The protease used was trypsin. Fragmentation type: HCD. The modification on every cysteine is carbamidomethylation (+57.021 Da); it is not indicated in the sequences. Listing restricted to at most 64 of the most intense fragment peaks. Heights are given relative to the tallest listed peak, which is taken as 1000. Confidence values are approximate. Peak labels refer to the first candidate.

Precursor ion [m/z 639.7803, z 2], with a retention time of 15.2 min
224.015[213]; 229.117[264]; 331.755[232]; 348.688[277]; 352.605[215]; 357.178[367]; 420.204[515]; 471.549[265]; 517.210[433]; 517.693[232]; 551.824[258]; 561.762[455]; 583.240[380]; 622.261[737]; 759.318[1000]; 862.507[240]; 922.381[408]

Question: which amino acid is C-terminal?
Arginine [R].

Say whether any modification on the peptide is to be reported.
The answer is no.

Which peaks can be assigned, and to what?
420.204 -> y3; 622.261 -> y5; 759.318 -> y6; 922.381 -> y7; 583.240 -> y9++; 229.117 -> b2; 357.178 -> b3; 517.210 -> y4-H2O

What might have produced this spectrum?
LDQYHSDMNR (near certain)

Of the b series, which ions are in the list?
b2 and b3.